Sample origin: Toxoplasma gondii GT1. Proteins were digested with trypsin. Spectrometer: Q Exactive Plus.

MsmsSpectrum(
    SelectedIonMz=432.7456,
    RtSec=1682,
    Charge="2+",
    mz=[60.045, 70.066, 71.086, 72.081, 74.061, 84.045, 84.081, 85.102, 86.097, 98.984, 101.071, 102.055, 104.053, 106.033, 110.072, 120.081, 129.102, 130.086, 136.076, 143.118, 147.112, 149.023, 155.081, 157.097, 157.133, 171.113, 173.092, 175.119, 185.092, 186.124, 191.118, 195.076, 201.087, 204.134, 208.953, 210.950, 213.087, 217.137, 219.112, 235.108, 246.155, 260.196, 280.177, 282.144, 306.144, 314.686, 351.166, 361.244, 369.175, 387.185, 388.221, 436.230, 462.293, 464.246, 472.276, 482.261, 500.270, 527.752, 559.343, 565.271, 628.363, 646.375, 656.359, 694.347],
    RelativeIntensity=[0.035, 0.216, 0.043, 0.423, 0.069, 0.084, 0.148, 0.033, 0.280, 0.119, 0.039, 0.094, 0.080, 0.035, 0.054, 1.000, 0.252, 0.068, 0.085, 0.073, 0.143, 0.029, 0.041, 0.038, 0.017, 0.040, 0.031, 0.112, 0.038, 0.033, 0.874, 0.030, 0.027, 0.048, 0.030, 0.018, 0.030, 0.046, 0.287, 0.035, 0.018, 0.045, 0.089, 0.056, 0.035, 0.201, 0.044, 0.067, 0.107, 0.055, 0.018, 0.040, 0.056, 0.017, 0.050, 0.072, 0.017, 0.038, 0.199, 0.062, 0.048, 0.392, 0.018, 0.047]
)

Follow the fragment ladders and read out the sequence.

Charge 2+ and m/z 432.7456 put the neutral mass of the precursor at 863.477 Da.

y ions: C-terminus first, starting mass water plus a proton (19.018):
y1 147.112: +128.094 = K
y2 260.196: +113.084 = L/I
y3 361.244: +101.048 = T
y4 462.293: +101.049 = T
y5 559.343: +97.050 = P
y6 646.375: +87.032 = S
From the end of the y ladder to the whole peptide (MH+): 218.11 = a gap (could be A + F, in either order)

b-ion series, N-terminus onward, starting at 1.007 (a proton):
b2 219.112: +218.105 = a gap (could be A + F, in either order)
b3 306.144: +87.032 = S

From these steps alone: [218.105 Da]SPTTLK. Any L could be I.

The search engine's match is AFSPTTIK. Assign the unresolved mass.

218.105 Da is AF, whose residues add up to 218.106.
The peptide's calculated mass is 863.475 Da.

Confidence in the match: 0.99
Assignments:
120.081	immonium F
191.118	a2
646.375	y6
219.112	b2
86.097	immonium L/I
129.102	y1-H2O
70.066	immonium P
314.686	y6-H2O^2
559.343	y5
84.081	immonium K-NH3
147.112	y1
280.177	y5^2
74.061	immonium T
130.086	y1-NH3
361.244	y3
462.293	y4
387.185	SPTT internal
628.363	y6-H2O
260.196	y2
157.097	SP-CO internal
185.092	SP internal
235.108	FS internal
60.045	immonium S
306.144	b3
388.221	y7-H2O^2